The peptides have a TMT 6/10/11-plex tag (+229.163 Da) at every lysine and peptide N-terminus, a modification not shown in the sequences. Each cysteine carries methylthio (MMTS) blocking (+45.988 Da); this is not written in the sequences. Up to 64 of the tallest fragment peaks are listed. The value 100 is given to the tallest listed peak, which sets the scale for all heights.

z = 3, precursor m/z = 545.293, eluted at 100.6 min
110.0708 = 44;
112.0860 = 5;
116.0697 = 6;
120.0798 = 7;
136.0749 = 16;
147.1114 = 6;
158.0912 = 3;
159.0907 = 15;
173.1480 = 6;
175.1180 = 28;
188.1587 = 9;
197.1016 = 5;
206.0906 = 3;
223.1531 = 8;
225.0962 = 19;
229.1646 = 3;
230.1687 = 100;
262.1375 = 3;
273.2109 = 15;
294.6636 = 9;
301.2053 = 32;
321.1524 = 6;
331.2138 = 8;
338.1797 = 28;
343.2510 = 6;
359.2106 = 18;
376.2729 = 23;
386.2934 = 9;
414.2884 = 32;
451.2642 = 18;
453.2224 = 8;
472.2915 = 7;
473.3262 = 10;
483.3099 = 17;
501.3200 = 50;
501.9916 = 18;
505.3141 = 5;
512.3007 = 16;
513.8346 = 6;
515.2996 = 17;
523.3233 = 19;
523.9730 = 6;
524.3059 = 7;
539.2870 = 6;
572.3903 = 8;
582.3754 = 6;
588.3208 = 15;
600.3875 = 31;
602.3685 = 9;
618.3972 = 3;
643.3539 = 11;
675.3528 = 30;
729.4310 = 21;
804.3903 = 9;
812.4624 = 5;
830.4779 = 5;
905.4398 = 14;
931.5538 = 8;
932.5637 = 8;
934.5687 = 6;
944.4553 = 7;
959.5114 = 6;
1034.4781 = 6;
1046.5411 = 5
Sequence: ALSVETESHIYR
Confidence: confident
Alternative assignments: none
Molecular formula: C69[13C]4H117N18[15N]O23
Monoisotopic mass: 1632.8674 Da
Bonds covered: 11 of 11
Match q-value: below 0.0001
Observed mass: 1632.857 Da
Order taken from the database: none
Assignments:
110.0708	Imm-H
112.0860	Imm-R-NH3
136.0749	Imm-Y
158.0912	y(1)-NH3
175.1180	y(1)
197.1016	internal-SH-CO
225.0962	internal-SH
230.1687	tag ion
273.2109	a(1)
294.6636	y(4)++
301.2053	b(1)
321.1524	y(2)-NH3
338.1797	y(2)
386.2934	a(2)
414.2884	b(2)
451.2642	y(3)
453.2224	y(7)++
473.3262	a(3)
483.3099	b(3)-H2O
501.3200	b(3)
539.2870	prec-H2O+++
572.3903	a(4)
582.3754	b(4)-H2O
588.3208	y(4)
600.3875	b(4)
675.3528	y(5)
729.4310	b(5)
804.3903	y(6)
812.4624	b(6)-H2O
830.4779	b(6)
905.4398	y(7)
959.5114	b(7)
1034.4781	y(8)
1046.5411	b(8)

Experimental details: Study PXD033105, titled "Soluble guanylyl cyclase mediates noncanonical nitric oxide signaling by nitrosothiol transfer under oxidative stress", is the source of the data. Species listed for the study: Mus musculus and Rattus norvegicus. The peptides come from proteins digested with trypsin. The experiment used Q Exactive HF as its mass spectrometer.